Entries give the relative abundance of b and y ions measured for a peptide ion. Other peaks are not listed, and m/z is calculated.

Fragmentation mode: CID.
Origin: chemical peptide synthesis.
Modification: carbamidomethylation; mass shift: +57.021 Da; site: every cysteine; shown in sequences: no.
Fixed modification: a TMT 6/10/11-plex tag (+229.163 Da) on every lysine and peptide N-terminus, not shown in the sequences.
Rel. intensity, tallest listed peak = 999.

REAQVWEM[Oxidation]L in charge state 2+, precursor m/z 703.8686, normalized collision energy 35
500.282 176 b6 2+
515.314 59 b2
564.804 999 b7 2+
638.321 294 b8 2+
714.410 59 b4
813.478 235 b5
999.557 176 b6
1128.600 176 b7

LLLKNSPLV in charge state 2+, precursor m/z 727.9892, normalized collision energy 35
231.170 10 y2
328.223 40 y3
343.254 140 b1
415.255 10 y4
456.338 140 b2
463.844 130 b4 2+
520.865 260 b5 2+
529.298 30 y5
564.381 509 b6 2+
569.422 110 b3
612.908 70 b7 2+
669.450 999 b8 2+
886.556 150 y6
926.680 50 b4
999.640 160 y7
1040.723 60 b5
1112.724 170 y8
1127.755 110 b6

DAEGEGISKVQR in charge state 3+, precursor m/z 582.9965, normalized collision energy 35
175.119 80 y1
303.178 30 y2
345.197 230 b1
380.256 30 y4 2+
402.246 40 y3
416.234 90 b2
423.772 90 y5 2+
480.314 40 y6 2+
508.824 999 y7 2+
545.277 380 b3
573.346 90 y8 2+
602.298 869 b4
666.378 120 y10 2+
673.372 509 b9 2+
701.896 779 y11 2+
722.906 470 b10 2+
731.341 579 b5
759.504 340 y4
786.935 799 b11 2+
788.362 440 b6
846.536 70 y5
901.446 80 b7
988.478 20 b8
1016.641 20 y7

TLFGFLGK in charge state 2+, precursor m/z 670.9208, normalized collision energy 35
331.218 420 b1
376.276 150 y1
433.297 639 y2
444.302 529 b2
546.381 470 y3
591.370 589 b3
648.392 559 b4
693.450 240 y4
750.471 999 y5
795.460 470 b5
897.540 909 y6
908.544 440 b6
965.566 130 b7
1010.624 519 y7

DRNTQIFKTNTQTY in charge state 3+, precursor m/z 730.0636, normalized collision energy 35
251.153 53 b2 2+
283.129 79 y2
308.174 53 b3 2+
345.197 394 b1
358.698 53 b4 2+
411.187 53 y3
422.727 237 b5 2+
479.269 158 b6 2+
501.298 79 b2
512.235 79 y4
542.795 105 y7 2+
552.804 158 b7 2+
615.341 184 b3
616.330 105 y8 2+
626.278 684 y5
672.872 316 y9 2+
716.389 920 b4
731.433 79 b8 2+
781.956 210 b9 2+
787.425 26 y11 2+
838.978 631 b10 2+
844.447 158 b5
889.502 316 b11 2+
922.497 999 y13 2+
953.531 657 b12 2+
957.531 131 b6
1004.055 79 b13 2+
1084.584 105 y7
1104.600 79 b7
1231.652 131 y8
1344.736 53 y9
1472.795 26 y10
1687.885 26 y12

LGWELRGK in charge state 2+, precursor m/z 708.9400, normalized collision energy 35
343.254 326 b1
351.745 109 y4 2+
376.276 521 y1
400.276 217 b2
416.266 43 y5 2+
433.297 543 y2
492.795 109 b6 2+
509.306 87 y6 2+
521.306 195 b7 2+
537.817 152 y7 2+
586.355 326 b3
589.398 130 y3
702.482 999 y4
715.398 739 b4
828.482 152 b5
831.525 195 y5
984.583 478 b6
1017.604 217 y6
1041.604 673 b7
1074.626 803 y7

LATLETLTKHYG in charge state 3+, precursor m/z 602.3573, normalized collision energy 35
239.103 30 y2
343.254 40 b1
367.213 20 y4 2+
376.162 170 y3
414.291 40 b2
417.737 50 y5 2+
474.279 50 y6 2+
515.339 100 b3
524.803 170 y7 2+
589.324 40 y8 2+
628.423 80 b4
645.866 10 y9 2+
696.390 20 y10 2+
715.455 999 b9 2+
731.909 30 y11 2+
733.419 90 y4
757.466 230 b5
783.985 170 b10 2+
834.467 120 y5
858.513 140 b6
947.551 30 y6
971.597 30 b7
1048.599 40 y7
1072.645 20 b8

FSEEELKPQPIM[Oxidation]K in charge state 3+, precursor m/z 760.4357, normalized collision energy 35
367.228 30 y4 2+
376.276 30 y1
377.239 40 b1
464.271 10 b2
479.783 50 y6 2+
523.311 40 y2
593.313 60 b3
658.412 60 y7 2+
661.374 999 b7 2+
709.900 30 b8 2+
714.954 130 y8 2+
722.356 60 b4
733.448 340 y4
773.930 330 b9 2+
779.476 30 y9 2+
843.997 50 y10 2+
851.398 100 b5
878.998 110 b11 2+
908.518 20 y11 2+
952.516 90 b12 2+
958.559 310 y6
964.482 60 b6
1321.740 80 b7

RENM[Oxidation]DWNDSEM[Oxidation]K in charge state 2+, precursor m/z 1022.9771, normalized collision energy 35
739.386 856 y4
891.419 856 b5
1154.535 714 y7
1306.568 999 b8

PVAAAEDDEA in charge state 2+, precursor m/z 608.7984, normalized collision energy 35
219.098 64 y2
334.124 32 y3
426.291 580 b2
449.151 387 y4
497.328 419 b3
568.366 967 b4
578.194 612 y5
639.403 741 b5
649.231 290 y6
720.268 193 y7
768.445 999 b6
791.305 226 y8
883.472 322 b7
998.499 322 b8

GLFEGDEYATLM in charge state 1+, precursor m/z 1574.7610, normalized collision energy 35
547.344 90 b3
676.387 250 b4
733.408 60 b5
848.435 999 b6
977.478 559 b7
1140.541 809 b8
1211.578 979 b9
1312.626 799 b10
1425.710 769 b11

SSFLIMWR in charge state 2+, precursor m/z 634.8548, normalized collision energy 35
317.202 100 b1
361.198 70 y2
404.234 110 b2
476.757 30 y7 2+
492.239 130 y3
551.303 240 b3
605.323 160 y4
664.387 639 b4
718.407 120 y5
777.471 999 b5
865.475 150 y6
908.511 979 b6
952.507 260 y7
1094.591 170 b7

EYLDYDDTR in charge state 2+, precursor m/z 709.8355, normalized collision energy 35
276.167 549 y2
359.213 60 b1
391.194 100 y3
506.221 10 y4
522.276 40 b2
530.733 20 y8 2+
635.360 60 b3
669.284 410 y5
750.387 549 b4
784.311 30 y6
897.395 30 y7
913.450 60 b5
1028.477 260 b6
1060.458 80 y8
1143.504 999 b7
1244.552 40 b8

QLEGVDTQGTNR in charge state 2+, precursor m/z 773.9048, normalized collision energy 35
289.162 10 y2
358.229 200 b1
447.231 30 y4
471.313 110 b2
575.290 30 y5
600.355 310 b3
657.377 60 b4
676.337 999 y6
756.445 160 b5
791.364 80 y7
871.472 899 b6
890.433 20 y8
947.454 280 y9
972.520 40 b7
1076.497 130 y10
1100.578 70 b8
1157.600 20 b9
1189.581 200 y11
1258.648 20 b10
1372.691 60 b11